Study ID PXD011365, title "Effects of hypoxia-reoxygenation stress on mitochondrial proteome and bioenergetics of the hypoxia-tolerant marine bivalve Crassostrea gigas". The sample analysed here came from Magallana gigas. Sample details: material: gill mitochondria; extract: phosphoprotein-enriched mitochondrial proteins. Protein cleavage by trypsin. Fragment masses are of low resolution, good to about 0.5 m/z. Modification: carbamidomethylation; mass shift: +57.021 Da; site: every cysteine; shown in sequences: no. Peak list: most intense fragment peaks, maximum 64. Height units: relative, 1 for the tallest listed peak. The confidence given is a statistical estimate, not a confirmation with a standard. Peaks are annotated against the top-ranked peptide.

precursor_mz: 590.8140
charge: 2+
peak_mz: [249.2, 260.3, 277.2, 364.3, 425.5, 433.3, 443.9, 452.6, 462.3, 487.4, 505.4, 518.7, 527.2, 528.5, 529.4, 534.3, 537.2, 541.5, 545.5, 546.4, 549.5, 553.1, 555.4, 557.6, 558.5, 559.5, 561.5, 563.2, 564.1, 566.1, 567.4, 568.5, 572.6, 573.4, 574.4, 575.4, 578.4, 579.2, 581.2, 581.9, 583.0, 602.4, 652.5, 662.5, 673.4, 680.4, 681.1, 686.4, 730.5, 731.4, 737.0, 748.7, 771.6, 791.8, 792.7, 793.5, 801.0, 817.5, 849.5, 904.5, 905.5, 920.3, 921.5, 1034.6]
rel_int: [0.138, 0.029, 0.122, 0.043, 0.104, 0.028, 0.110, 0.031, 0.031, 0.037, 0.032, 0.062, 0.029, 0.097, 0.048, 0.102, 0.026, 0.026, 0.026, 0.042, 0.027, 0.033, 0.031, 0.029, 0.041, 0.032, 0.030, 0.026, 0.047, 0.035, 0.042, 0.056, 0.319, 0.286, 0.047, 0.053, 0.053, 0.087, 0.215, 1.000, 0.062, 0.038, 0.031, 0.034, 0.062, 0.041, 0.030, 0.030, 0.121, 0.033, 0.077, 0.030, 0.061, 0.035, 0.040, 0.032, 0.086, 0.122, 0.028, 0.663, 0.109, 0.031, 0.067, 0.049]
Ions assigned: y2 260.3; y4 487.4; y5 602.4; y6 673.4; y7 730.5; y8 817.5; y9 904.5; y10(2+) 534.3; b2 277.2; b3 364.3; b6 579.2; b9 921.5; b10 1034.6; y9-H2O(2+) 443.9; b4-H2O 433.3; a2 249.2; prec-H2O(2+) 581.9; y7 iso1 731.4; y9 iso1 905.5
Rank 1: LYSSGADNLIK (0.99)
Mods: none | Elemental formula: C52H85N13O18 | Calculated mass: 1179.6136 Da | Precursor error: -0.1 ppm | Neutral mass: 1179.613 Da